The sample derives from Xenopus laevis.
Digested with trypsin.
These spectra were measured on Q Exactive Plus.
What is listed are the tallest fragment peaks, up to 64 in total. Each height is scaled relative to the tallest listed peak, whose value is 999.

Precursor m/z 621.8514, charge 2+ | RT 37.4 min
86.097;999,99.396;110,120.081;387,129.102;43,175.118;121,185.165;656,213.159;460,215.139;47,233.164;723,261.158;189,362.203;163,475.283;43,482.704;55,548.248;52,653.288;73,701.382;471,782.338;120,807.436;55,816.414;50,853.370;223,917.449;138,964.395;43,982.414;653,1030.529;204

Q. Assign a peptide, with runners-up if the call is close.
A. IVLTDPEINTK
Probability: 0.99
Close rivals: none close

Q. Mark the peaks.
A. y3+ +NTK 362.203 | y4+ +I 475.283 | y6+ +PE 701.382 | y7+ +D 816.414 | y8+ +T 917.449 | y9+ +L 1030.529 | b2+ +IV 213.159 | y1-H2O+ 129.102 | a2+ 185.165 | internal LT 215.139 | imm L/I 86.097

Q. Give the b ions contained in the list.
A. b2.

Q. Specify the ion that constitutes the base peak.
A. Assignment for m/z 86.097: imm L/I, i.e. the immonium ion of leucine or isoleucine.

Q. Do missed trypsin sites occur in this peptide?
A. None were missed.

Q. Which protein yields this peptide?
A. Nuclear migration protein nudC (XELAEV_18015072mg, A0A974HVR8), residues 297 to 307; the same sequence is also encoded elsewhere (other genes: 1).